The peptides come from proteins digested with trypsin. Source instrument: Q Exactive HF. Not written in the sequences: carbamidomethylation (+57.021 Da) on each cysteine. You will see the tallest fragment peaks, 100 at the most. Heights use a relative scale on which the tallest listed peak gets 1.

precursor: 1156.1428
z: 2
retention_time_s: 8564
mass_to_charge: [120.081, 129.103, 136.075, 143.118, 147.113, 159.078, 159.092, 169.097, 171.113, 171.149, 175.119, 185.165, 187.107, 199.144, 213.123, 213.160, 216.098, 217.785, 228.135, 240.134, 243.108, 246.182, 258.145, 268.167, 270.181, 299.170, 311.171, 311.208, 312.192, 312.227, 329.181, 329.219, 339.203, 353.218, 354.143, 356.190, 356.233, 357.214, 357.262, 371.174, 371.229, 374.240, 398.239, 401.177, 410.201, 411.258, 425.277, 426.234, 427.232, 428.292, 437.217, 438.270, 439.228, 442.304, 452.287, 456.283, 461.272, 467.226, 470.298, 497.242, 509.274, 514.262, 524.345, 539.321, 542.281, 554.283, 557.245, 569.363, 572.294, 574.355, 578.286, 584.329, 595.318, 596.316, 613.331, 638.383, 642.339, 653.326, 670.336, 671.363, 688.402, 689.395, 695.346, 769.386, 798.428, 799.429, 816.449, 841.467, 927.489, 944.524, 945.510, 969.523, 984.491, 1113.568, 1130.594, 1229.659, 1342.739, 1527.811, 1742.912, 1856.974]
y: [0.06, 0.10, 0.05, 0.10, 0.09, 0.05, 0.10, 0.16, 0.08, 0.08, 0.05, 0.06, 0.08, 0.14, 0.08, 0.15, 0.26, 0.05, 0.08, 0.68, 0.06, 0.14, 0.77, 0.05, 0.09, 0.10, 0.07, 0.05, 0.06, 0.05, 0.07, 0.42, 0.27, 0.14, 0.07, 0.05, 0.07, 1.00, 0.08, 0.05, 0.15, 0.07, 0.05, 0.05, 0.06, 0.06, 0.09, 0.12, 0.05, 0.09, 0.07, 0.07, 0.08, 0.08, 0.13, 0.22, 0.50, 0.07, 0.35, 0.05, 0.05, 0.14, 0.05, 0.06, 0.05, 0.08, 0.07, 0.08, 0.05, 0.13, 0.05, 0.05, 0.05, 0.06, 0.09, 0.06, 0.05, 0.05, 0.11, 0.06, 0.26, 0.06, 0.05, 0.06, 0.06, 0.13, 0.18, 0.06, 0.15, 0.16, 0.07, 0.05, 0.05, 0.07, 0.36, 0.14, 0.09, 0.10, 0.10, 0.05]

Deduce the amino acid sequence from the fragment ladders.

The precursor is at m/z 1156.1428, its charge is 2+, and its neutral mass is 2310.271 Da.

y ions read from the C-terminal end; the starting point is water plus a proton (19.018):
y1 147.113: +128.095 = K
y2 246.182: +99.069 = V
y3 374.240: +128.058 = Q
y4 461.272: +87.032 = S
y5 574.355: +113.083 = L/I
y6 688.402: +114.047 = N
y7 816.449: +128.047 = Q
y8 944.524: +128.075 = Q
y9 1130.594: +186.070 = W
y10 1229.659: +99.065 = V
y11 1342.739: +113.080 = L/I
y13 1527.811: +185.072 = possibly A + N, or G + Q
y15 1742.912: +215.101 = possibly N + T, or Q + S
The gap from the last y ion to the whole peptide (MH+) is 568.37, which corresponds to a gap, not read here

b ions, from the N-terminus, starting at a proton (1.007):
b2 187.107: +186.100 = possibly S + V
b3 258.145: +71.038 = A
b4 357.214: +99.069 = V
b5 456.283: +99.069 = V
b6 569.363: +113.080 = L/I
b(n) 841.467: +272.104 = a gap, not read here
b(n) 969.523: +128.056 = Q

Between the cleavages of b 841.467 and y 1527.811, by the precursor mass: 56.99 = G

From these steps alone: (186.100 Da)AVVL(215.101 Da)GQLVWQQNLSQVK. L = Leu or Ile.

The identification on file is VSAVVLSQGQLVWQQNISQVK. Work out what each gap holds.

186.100 Da is VS, whose residues add up to 186.100.
215.101 Da is SQ, whose residues add up to 215.091.
Whole peptide: calculated 2310.270 Da, measured 2310.271.

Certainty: 99%
Annotation:
357.214: b4
258.145: b3
240.134: b3-H2O
461.272: y4
329.219: a4
1130.594: y9
339.203: b4-H2O
216.098: internal SQ
688.402: y6
456.283: b5
816.449: y7
169.097: b2-H2O
944.524: y8
927.489: y8-NH3
213.160: internal VL
199.144: internal VV
1229.659: y10
246.182: y2
574.355: y5
799.429: y7-NH3
1742.912: y15
159.092: imm. W
143.118: internal AV-CO
299.170: internal GQL
129.103: y1-H2O
1527.811: y13
1342.739: y11
147.113: y1
270.181: internal AVV
187.107: b2
228.135: internal NI
569.363: b6
171.113: internal AV
171.149: internal VV-CO
311.171: internal LSQ-H2O
329.181: internal LSQ
374.240: y3
1113.568: y9-NH3
557.245: internal WQQN
438.270: b5-H2O
671.363: y6-NH3
243.108: internal QN
638.383: b7-H2O
841.467: b9
185.165: internal VL-CO
969.523: b10
398.239: internal GQLV
427.232: internal QGQL
401.177: internal SQGQ
356.190: internal QNI
159.078: internal SA
312.227: internal VVL